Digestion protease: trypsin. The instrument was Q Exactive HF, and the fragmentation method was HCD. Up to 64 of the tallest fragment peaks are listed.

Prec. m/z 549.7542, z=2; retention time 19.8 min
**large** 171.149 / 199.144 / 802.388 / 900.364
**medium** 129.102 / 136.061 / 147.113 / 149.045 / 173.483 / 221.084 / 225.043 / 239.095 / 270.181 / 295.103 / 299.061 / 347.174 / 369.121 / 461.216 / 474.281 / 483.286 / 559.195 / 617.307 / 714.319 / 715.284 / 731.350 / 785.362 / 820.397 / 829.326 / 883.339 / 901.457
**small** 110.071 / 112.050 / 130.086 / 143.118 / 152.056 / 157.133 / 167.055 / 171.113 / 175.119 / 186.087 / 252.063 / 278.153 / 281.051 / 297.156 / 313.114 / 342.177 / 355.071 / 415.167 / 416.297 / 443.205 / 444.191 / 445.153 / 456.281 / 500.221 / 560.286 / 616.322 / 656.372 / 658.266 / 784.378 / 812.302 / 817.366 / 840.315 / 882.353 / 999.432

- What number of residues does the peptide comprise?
  Residues: 10.

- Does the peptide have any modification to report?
  Yes, modified as follows: phosphorylation on S8.

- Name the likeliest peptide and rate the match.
  VVANGVNS(+79.97)MK - 0.99

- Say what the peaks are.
  147.113 -> y1 | 278.153 -> y2 | 445.153 -> y3 | 559.195 -> y4 | 658.266 -> y5 | 715.284 -> y6 | 829.326 -> y7 | 415.167 -> y7++ | 900.364 -> y8 | 999.432 -> y9 | 500.221 -> y9++ | 199.144 -> b2 | 270.181 -> b3 | 129.102 -> y1-H2O | 130.086 -> y1-NH3 | 347.174 -> y3-H3PO4 | 461.216 -> y4-H3PO4 | 560.286 -> y5-H3PO4 | 617.307 -> y6-H3PO4 | 731.350 -> y7-H3PO4 | 812.302 -> y7-NH3 | 802.388 -> y8-H3PO4 | 882.353 -> y8-H2O | 883.339 -> y8-NH3 | 901.457 -> y9-H3PO4 | 171.149 -> a2 | 143.118 -> int. VA-CO | 171.113 -> int. VA | 186.087 -> int. AN | 342.177 -> int. VANG

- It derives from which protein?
  Fe-S cluster assembly ATPase SufC (sufC, T0BKY3), residues 185 to 194.